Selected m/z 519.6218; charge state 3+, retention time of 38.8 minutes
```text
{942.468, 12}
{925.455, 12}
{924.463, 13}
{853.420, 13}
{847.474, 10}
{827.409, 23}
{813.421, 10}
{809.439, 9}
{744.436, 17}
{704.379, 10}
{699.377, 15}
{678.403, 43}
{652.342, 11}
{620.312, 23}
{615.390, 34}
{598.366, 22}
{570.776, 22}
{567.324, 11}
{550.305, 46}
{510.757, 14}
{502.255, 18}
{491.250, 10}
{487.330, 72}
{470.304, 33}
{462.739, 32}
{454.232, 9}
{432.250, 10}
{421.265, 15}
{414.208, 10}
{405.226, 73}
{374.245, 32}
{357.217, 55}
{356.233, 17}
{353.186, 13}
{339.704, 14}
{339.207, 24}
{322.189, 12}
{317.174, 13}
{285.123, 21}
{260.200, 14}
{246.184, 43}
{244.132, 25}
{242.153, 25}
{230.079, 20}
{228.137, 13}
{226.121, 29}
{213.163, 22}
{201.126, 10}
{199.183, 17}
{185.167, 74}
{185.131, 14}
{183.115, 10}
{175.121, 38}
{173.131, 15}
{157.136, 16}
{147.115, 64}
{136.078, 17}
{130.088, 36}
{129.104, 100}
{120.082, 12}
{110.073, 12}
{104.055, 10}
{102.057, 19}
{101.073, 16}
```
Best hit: DKLLNDNEQLQVK
Match probability: 99%
Modified residues: none
Formula: C66H113N19O24
Precursor error: +14.7 ppm
Bonds covered: 10 of 12
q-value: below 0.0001
From protein: DivIVA domain-containing protein (KII88_03750, A0AB35FY91)
Taxon: Leuconostoc gelidum
Observed mass: 1555.844 Da
Peak assignments: 101.073 [imm. Q], 102.057 [imm. E], 129.104 [y(1)-H2O], 130.088 [y(1)-NH3], 147.115 [y(1)], 226.121 [b(2)-H2O], 244.132 [b(2)], 246.184 [y(2)], 339.207 [b(3)-H2O], 356.233 [y(3)-H2O], 357.217 [b(3)], 374.245 [y(3)], 470.304 [b(4)], 487.330 [y(4)], 567.324 [b(5)-NH3], 598.366 [y(5)-NH3], 615.390 [y(5)], 699.377 [b(6)], 744.436 [y(6)], 813.421 [b(7)], 942.468 [b(8)]

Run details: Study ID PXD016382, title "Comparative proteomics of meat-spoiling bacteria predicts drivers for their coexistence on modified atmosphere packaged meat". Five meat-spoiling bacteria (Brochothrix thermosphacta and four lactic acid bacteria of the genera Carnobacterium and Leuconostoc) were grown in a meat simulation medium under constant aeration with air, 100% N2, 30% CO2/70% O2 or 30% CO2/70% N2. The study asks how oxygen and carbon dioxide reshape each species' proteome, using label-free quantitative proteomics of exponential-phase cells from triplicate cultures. Recorded for this sample: material: bacterial cells; medium: meat simulation medium; time: exponential growth phase. The digestion used trypsin. Instrument used: Q Exactive HF-X. Fragmentation used: HCD.